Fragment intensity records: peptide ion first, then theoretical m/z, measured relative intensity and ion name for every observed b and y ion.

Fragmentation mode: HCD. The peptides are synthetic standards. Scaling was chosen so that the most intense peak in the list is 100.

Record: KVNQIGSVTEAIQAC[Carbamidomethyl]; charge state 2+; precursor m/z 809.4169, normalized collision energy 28
179.048 = 100% [y1]
228.171 = 2% [b2]
250.086 = 94% [y2]
342.214 = 3% [b3]
378.144 = 44% [y3]
464.267 = 5% [b9++]
470.272 = 7% [b4]
491.228 = 9% [y4]
528.788 = 17% [b10++]
562.265 = 3% [y5]
564.306 = 37% [b11++]
583.356 = 22% [b5]
620.848 = 8% [b12++]
640.378 = 5% [b6]
684.878 = 3% [b13++]
691.308 = 2% [y6]
720.396 = 17% [b14++]
727.410 = 7% [b7]
792.356 = 3% [y7]
826.478 = 24% [b8]
927.526 = 10% [b9]
1056.568 = 19% [b10]
1127.605 = 59% [b11]
1240.690 = 51% [b12]
1368.748 = 23% [b13]
1439.785 = 7% [b14]

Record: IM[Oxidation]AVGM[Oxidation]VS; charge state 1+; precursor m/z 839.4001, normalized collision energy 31
261.127 = 52% [b2]
332.164 = 100% [b3]
352.154 = 6% [y3]
409.175 = 6% [y4]
431.232 = 27% [b4]
488.254 = 8% [b5]
508.244 = 9% [y5]
579.281 = 9% [y6]
635.289 = 17% [b6]
726.316 = 5% [y7]
734.358 = 8% [b7]

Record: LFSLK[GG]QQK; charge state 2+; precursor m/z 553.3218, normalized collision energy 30
147.113 = 41% [y1]
261.160 = 53% [b2]
348.192 = 14% [b3]
496.780 = 28% [y7++]
645.368 = 18% [y4]
758.452 = 10% [y5]
845.484 = 100% [y6]
992.552 = 16% [y7]

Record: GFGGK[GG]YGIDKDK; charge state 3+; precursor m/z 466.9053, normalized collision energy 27
147.113 = 2% [y1]
205.097 = 8% [b2]
262.140 = 2% [y2]
390.235 = 3% [y3]
419.719 = 1% [y7++]
505.262 = 6% [y4]
540.788 = 10% [y8++]
569.288 = 18% [b10++]
597.809 = 100% [y10++]
618.346 = 2% [y5]
671.344 = 2% [y11++]
675.367 = 8% [y6]
838.430 = 9% [y7]

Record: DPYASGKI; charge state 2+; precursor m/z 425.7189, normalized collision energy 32
132.102 = 21% [y1]
213.087 = 61% [b2]
260.197 = 34% [y2]
317.218 = 30% [y3]
319.679 = 2% [y6++]
368.205 = 35% [y7++]
376.150 = 32% [b3]
404.250 = 63% [y4]
447.187 = 12% [b4]
475.287 = 100% [y5]
534.219 = 4% [b5]
638.351 = 72% [y6]
735.404 = 4% [y7]

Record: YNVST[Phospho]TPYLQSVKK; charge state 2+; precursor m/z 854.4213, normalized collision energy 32
147.113 = 4% [y1]
275.208 = 8% [y2]
278.114 = 100% [b2]
374.276 = 3% [y3]
377.182 = 16% [b3]
461.308 = 13% [y4]
464.214 = 4% [b4]
481.787 = 7% [y8++]
532.311 = 2% [y9++]
702.451 = 6% [y6]
715.868 = 2% [y12++]
865.514 = 4% [y7]
962.567 = 65% [y8]
1063.615 = 17% [y9]
1331.661 = 7% [y11]